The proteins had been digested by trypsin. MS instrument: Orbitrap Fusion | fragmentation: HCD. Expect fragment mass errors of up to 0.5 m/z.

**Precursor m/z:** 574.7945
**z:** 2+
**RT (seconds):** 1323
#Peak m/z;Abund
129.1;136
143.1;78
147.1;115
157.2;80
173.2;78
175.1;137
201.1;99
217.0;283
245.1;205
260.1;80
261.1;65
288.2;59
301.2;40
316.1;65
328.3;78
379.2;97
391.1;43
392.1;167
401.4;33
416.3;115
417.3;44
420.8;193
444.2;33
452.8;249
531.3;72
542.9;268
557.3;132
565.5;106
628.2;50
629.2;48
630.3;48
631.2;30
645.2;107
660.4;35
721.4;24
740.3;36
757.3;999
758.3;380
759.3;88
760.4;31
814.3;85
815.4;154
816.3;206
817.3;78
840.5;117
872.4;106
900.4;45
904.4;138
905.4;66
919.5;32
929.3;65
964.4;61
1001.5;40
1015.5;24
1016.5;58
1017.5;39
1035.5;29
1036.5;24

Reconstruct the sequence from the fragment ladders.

With a charge of 2+, the precursor at m/z 574.7945 amounts to 1147.574 Da as a neutral molecule.

Take water plus a proton (19.018) as the start and read the y series from the C-terminus:
y1 175.1: +156.1 = R
y2 288.2: +113.1 = L/I
y3 416.3: +128.1 = K/Q
y4 531.3: +115.0 = D
y5 660.4: +129.1 = E
y6 757.3: +96.9 = P
y7 904.4: +147.1 = tentatively F, or M(+15.99)
Whole peptide (MH+) minus the last y ion: 244.2 = a gap that may be D + E, or F + P, or L/I + M, or M(+15.99) + P (this step gives no order)

Here is the b series, read from the N-terminus and starting from a proton (1.007):
b2 245.1: +244.1 = a gap that may be D + E, or F + P, or L/I + M, or M(+15.99) + P (this step gives no order)
b3 392.1: +147.0 = tentatively F, or M(+15.99)

Partial sequence: [gap 244.1][gap 147.0]PED(K/Q)LR. Each L may be isoleucine.

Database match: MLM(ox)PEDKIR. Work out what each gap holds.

- ML: calculated 244.125, observed 244.1
- M(ox): calculated 147.035, observed 147.0
Peptide mass: 1147.573 Da (calculated).

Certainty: high
What each peak is:
y1: 175.1
y2: 288.2
y3: 416.3
y4: 531.3
y5: 660.4
y6: 757.3
y6^2+: 379.2
y7: 904.4
y7^2+: 452.8
b2: 245.1
b3: 392.1
y1-H2O: 157.2
y6-NH3: 740.3
a2: 217.0
y3 13C: 417.3
y6 13C: 758.3
y7 13C: 905.4